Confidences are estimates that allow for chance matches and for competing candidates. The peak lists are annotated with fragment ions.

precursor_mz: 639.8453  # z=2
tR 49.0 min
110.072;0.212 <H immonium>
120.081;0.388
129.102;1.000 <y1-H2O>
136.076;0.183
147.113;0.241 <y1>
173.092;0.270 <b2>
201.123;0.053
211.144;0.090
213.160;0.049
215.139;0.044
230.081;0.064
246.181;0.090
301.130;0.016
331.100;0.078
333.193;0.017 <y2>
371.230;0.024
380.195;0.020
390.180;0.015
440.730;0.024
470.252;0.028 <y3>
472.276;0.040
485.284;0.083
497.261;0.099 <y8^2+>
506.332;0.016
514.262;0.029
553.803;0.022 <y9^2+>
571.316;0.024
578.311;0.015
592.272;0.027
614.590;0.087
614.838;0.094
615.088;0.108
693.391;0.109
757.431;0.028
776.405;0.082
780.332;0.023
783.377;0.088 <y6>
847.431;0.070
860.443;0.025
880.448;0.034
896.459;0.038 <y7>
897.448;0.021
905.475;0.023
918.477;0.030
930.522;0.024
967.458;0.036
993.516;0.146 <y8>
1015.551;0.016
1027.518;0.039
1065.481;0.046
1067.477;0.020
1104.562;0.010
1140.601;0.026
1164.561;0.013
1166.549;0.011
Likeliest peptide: TALPLSPEHWK
Match confidence: very high
Molecular formula: C60H91N15O16; Monoisotopic mass: 1277.6768 Da; Precursor error: -0.6 ppm; Intensity explained: 48%; From protein: Chromosome alignment-maintaining phosphoprotein 1 (Champ1, Q8K327); Observed mass: 1277.676 Da; Residues the ladder does not order: T1-A2, S6-E8

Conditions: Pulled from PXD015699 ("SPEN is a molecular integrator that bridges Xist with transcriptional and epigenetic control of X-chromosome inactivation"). This sample is of Mus musculus origin. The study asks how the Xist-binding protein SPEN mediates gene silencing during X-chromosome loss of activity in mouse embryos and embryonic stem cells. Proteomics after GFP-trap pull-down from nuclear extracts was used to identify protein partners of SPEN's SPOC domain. Conditions of this sample: material: nuclear extract; extract: GFP-trap immunoprecipitate. Enzyme used for proteolysis: trypsin. Peptides were fragmented with HCD and the spectra were recorded on Q Exactive HF-X.